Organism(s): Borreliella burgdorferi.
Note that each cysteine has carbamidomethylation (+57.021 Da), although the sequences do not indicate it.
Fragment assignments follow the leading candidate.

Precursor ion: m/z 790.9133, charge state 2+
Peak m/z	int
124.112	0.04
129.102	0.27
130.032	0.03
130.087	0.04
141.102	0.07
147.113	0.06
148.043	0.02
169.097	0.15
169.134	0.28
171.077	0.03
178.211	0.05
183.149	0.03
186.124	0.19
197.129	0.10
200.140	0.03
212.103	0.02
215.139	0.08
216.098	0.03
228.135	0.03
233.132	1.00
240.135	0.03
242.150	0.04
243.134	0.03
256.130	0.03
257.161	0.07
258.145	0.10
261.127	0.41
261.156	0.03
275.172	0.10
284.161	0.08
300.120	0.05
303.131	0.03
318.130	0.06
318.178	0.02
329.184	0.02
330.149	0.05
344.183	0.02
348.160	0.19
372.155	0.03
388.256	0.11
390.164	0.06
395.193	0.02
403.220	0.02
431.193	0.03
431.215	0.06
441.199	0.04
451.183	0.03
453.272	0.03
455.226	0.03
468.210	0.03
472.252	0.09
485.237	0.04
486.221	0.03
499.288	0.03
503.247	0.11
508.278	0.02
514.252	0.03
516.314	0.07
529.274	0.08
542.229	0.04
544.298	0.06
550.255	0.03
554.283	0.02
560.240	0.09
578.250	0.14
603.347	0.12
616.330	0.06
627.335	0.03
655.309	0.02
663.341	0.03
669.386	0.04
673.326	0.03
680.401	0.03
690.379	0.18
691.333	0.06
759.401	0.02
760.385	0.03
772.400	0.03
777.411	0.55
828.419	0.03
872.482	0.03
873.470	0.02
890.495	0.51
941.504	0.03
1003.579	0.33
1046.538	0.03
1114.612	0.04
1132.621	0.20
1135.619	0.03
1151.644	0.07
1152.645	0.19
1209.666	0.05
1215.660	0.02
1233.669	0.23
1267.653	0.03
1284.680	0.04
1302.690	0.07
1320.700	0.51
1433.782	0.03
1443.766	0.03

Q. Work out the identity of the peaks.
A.
147.11 → y1
275.17 → y2
388.26 → y3
516.31 → y4
603.35 → y5
690.38 → y6
777.41 → y7
890.50 → y8
1003.58 → y9
1132.62 → y10
1233.67 → y11
1320.70 → y12
1433.78 → y13
261.13 → b2
348.16 → b3
578.25 → b5
691.33 → b6
129.10 → y1-18
130.09 → y1-17
257.16 → y2-18
258.15 → y2-17
499.29 → y4-17
759.40 → y7-18
760.39 → y7-17
872.48 → y8-18
1114.61 → y10-18
1215.66 → y11-18
1302.69 → y12-18
197.13 → b2-64
284.16 → b3-64
330.15 → b3-18
431.19 → b4-18
514.25 → b5-64
560.24 → b5-18
627.34 → b6-64
673.33 → b6-18
233.13 → a2
550.26 → a5
663.34 → a6
215.14 → int EI-28
216.10 → int SQ
242.15 → int QI
243.13 → int EI
300.12 → int STE-18
303.13 → int SSQ
318.13 → int STE
329.18 → int SQI
344.18 → int TEI
390.16 → int SSSQ
431.22 → int ISTE

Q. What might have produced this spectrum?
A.
* M[Oxidation]ISTEIISSSQIQK - 0.99

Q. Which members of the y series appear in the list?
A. y1, y2, y3, y4, y5, y6, y7, y8, y9, y10, y11, y12 and y13.

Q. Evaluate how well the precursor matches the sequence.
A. With a calculated m/z of 790.9136, the error comes to -0.4 ppm.